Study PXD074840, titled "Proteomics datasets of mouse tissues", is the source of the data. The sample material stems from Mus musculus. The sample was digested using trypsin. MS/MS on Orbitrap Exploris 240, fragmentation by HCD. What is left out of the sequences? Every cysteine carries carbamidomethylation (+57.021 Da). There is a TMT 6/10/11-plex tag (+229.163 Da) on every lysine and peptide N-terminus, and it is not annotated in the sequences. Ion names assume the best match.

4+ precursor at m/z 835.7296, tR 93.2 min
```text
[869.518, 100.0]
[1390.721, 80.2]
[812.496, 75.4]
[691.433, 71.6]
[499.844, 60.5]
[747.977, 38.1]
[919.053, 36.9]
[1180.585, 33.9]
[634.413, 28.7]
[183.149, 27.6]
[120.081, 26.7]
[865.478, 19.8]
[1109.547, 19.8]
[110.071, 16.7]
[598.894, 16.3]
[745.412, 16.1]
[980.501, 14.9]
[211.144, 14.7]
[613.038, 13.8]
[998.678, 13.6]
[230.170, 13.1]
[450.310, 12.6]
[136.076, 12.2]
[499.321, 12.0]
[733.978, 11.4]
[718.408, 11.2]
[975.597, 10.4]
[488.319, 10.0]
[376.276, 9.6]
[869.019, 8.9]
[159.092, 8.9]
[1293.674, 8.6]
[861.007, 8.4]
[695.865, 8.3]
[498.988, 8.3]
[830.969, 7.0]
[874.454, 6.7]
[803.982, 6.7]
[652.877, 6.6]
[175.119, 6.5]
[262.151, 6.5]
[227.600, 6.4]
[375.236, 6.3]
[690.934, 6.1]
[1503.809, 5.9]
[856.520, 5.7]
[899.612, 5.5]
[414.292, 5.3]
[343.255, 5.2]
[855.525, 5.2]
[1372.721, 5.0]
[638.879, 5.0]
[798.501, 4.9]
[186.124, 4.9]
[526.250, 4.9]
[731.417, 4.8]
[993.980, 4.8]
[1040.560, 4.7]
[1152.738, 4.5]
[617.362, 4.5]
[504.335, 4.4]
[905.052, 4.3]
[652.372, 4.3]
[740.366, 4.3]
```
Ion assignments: imm(F) at 120.081; y1 at 175.119; LP-CO internal at 183.149; LP internal at 211.144; intact tag at 230.170; y2 at 262.151; b1 at 343.255; y3 at 375.236; b2 at 414.292; b4^2 at 450.310; y4 at 488.319; b5^2 at 499.844; PLAED internal at 526.250; b7^2 at 598.894; y5 at 617.362; b8^2 at 634.413; b9^2 at 691.433; y12^2 at 695.865; y6 at 718.408; b10^2 at 747.977; b11-NH3^2 at 803.982; b11^2 at 812.496; b12-NH3^2 at 861.007; y7 at 865.478; b12^2 at 869.518; b4 at 899.612; b13^2 at 919.053; b14^2 at 975.597; y8 at 980.501; b5 at 998.678; y9 at 1109.547; y10 at 1180.585; y11 at 1293.674; y12-H2O at 1372.721; y12 at 1390.721; y13 at 1503.809
Top candidate: LAQKVPTANLENVLPLAEDFTEILSR
Confidence: 0.99
Molecular formula: C145[13C]8H253N35[15N]2O45
Theoretical neutral mass: 3338.8855 Da
Mass error: +1.1 ppm
Organism: Mus musculus
Measured neutral mass: 3338.889 Da